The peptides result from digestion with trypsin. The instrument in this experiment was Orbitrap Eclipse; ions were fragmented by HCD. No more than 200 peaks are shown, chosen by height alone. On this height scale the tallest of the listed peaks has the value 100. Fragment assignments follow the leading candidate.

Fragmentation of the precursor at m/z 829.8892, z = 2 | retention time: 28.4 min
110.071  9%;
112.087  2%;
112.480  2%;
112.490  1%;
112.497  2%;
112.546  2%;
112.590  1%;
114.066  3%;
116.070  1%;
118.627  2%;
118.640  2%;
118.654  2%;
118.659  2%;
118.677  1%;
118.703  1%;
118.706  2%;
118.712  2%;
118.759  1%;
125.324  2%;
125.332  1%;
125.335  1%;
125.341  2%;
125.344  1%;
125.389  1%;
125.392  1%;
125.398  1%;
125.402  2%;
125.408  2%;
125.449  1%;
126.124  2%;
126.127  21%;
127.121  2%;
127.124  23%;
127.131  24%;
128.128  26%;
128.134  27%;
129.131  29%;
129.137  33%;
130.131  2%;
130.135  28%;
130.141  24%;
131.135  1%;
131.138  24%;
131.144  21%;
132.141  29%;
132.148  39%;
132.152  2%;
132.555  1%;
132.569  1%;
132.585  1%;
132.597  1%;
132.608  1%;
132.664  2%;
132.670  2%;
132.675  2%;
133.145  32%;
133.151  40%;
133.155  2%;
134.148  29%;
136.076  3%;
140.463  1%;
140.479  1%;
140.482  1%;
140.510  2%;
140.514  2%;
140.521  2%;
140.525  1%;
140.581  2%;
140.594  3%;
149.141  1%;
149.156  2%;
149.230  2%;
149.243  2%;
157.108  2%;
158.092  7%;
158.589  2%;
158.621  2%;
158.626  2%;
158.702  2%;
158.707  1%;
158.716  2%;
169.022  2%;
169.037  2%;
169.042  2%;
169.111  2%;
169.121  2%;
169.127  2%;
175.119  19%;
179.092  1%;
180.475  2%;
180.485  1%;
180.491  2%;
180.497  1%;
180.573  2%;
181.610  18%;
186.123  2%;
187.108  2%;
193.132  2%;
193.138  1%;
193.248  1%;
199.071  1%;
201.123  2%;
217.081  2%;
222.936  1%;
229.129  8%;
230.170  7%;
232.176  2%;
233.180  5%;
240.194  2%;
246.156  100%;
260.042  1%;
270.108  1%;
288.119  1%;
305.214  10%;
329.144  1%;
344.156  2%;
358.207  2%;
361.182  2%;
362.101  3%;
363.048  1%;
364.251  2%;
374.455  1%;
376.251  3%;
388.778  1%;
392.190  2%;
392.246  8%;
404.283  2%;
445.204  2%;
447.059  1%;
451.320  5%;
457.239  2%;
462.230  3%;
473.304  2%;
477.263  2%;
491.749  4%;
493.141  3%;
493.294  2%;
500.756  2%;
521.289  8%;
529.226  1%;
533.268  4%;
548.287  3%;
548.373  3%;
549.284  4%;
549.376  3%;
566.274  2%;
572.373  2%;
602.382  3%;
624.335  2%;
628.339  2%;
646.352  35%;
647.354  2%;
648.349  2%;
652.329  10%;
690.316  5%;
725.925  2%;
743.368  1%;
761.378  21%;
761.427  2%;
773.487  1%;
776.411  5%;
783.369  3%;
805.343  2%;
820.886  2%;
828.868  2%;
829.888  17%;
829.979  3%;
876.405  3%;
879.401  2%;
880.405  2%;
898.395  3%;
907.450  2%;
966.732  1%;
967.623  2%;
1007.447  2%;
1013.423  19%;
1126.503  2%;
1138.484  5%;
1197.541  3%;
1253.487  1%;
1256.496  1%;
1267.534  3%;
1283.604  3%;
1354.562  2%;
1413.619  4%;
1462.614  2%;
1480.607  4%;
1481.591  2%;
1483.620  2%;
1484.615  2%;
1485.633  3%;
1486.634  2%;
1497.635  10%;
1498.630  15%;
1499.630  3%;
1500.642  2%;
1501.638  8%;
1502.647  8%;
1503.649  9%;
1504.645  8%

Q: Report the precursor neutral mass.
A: A neutral mass of 1657.764 Da follows from (m/z − 1.00728) × 2.

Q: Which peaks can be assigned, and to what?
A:
175.119	y1 +R
246.156	y2 +A
361.182	y3 +D
462.230	y4 +T
533.268	y5 +A
646.352	y6 +L
761.378	y7 +D
876.405	y8 +D
1007.447	y9 +M
1138.484	y10 +M
1267.534	y11 +E
392.246	b1 +(+304.21)-S
521.289	b2 +E
652.329	b3 +M
783.369	b4 +M
898.395	b5 +D
1013.423	b6 +D
1126.503	b7 +L
1197.541	b8 +A
1413.619	b10 +TD
157.108	y1-18
158.092	y1-17
229.129	y2-17
344.156	y3-17
445.204	y4-17
628.339	y6-18
743.368	y7-18
364.251	a1
493.294	a2
624.335	a3
820.886	prec-18(2+)
829.888	prec(2+)
199.071	internal TD-18
217.081	internal TD
270.108	internal ATD-18
288.119	internal ATD
362.101	internal MDD
493.141	internal MMDD
112.087	immonium R-17
305.214	tag ion
126.124	reporter
126.127	reporter
127.121	reporter
127.124	reporter
127.131	reporter
128.128	reporter
128.134	reporter
129.131	reporter
129.137	reporter
130.131	reporter
130.135	reporter
130.141	reporter
131.135	reporter
131.138	reporter
131.144	reporter
132.141	reporter
132.148	reporter
132.152	reporter
133.145	reporter
133.151	reporter
133.155	reporter
134.148	reporter
647.354	y6 13C

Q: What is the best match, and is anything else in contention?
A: (+304.21)-SEMMDDLATDAR (confidence 99%)

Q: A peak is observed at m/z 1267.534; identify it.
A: At m/z 1267.534: y11, corresponding to the last 11 residues (EMMDDLATDAR), charge 1+.